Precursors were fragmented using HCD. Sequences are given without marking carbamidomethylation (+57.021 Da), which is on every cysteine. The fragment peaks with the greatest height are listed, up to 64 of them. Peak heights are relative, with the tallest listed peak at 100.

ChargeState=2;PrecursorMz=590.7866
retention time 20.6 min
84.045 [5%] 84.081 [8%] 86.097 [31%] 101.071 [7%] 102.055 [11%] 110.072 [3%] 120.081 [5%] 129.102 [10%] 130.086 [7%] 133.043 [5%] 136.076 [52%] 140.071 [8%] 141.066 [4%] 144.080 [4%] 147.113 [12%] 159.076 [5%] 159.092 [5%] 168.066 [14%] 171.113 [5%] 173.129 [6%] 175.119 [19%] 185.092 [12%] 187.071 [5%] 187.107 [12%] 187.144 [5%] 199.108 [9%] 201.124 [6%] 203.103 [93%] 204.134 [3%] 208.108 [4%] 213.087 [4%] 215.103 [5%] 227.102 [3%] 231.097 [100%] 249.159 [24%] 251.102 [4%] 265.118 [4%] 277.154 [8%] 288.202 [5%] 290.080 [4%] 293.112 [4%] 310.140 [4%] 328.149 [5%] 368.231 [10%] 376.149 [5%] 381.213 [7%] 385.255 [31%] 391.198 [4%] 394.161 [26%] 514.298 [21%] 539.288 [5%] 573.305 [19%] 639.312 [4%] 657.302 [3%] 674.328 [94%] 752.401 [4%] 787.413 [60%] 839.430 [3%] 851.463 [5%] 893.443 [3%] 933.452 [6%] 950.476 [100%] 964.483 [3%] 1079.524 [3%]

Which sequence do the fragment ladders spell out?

For the precursor at m/z 590.7866 in charge state 2+, the neutral mass is 1179.559 Da.

y ladder from the C-terminus, baseline water + proton = 19.018:
y1 175.119: +156.101 = R
y2 288.202: +113.083 = L/I
y3 385.255: +97.053 = P
y4 514.298: +129.043 = E
y5 674.328: +160.030 = C(+57.02)
y6 787.413: +113.085 = L/I
y7 950.476: +163.063 = Y
y8 1079.524: +129.048 = E
Subtracting the last y ion from MH+: 101.04 = T

b ions, from the N-terminus, starting at a proton (1.007):
b2 231.097: +230.090 = possibly E + T, or M + V (order not shown)
b3 394.161: +163.064 = Y

We match the spectrum to TEYLCEPLR, calculated mass 1179.559 Da. Caveat: nothing in these steps tells L from I.

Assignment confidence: 99%
Annotation: imm E-H2O 84.05, imm L/I 86.10, imm E 102.06, imm C(cam) 133.04, imm Y 136.08, y1 175.12, internal EP-CO 199.11, a2 203.10, b2-H2O 213.09, internal EP 227.10, b2 231.10, internal YL-CO 249.16, internal EY-CO 265.12, internal YL 277.15, y2 288.20, internal CE 290.08, internal EY 293.11, y3-NH3 368.23, b3-H2O 376.15, y3 385.26, b3 394.16, y4 514.30, y5-NH3 657.30, y5 674.33, y6 787.41, y7-NH3 933.45, y7 950.48, y8 1079.52